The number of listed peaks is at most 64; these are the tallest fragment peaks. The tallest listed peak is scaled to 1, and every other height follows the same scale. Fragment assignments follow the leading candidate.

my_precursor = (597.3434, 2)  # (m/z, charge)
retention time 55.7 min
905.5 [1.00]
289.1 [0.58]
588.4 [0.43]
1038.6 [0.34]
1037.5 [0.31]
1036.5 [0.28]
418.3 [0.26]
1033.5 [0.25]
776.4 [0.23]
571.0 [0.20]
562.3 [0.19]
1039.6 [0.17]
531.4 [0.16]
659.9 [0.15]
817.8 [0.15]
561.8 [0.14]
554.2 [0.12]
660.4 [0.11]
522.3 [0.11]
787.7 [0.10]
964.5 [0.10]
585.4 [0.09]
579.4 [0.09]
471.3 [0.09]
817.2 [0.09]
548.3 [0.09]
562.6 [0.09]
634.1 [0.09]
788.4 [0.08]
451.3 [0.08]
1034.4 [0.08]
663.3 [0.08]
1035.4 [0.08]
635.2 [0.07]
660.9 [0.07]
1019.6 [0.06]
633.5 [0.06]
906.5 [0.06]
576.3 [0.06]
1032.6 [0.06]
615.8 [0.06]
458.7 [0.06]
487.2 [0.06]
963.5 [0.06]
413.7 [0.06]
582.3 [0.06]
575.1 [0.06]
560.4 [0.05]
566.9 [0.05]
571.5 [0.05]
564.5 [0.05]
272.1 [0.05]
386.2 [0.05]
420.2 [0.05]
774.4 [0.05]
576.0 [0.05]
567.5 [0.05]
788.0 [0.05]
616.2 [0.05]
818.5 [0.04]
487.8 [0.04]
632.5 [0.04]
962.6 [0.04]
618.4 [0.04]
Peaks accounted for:
272.1 → y3-NH3
289.1 → y3
386.2 → y4-H2O
418.3 → b1
531.4 → b2
576.3 → y6
588.4 → parent-H2O²⁺
618.4 → b3
663.3 → y7
776.4 → y8
905.5 → b6
906.5 → b6 isotope
962.6 → b7
1019.6 → b8
Best candidate: [TMTpro]-ILSTADGGR
Estimated confidence: 0.99
Alternatives: none
Modified residues: a TMTpro tag on the N-terminus | Molecular formula: C44[13C]7H89N13[15N]2O17 | Calculated mass: 1192.6736 Da | Error: -1.2 ppm | Backbone bonds with an ion: 6 of 8 | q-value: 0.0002 | Protein: Putative oxidoreductase (Putative secreted protein) (KY5_7082, A0A291QJV4) | Residues: 177-185 | Taxon: Streptomyces formicae | Precursor neutral mass: 1192.672 Da | Stretches of unproven order: T4-D6

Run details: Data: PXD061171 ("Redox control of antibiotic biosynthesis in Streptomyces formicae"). Organism(s): Streptomyces formicae. Protease for the digest: trypsin. Run on Orbitrap Eclipse, fragmented with CID. Fragment m/z values are accurate only to about 0.5.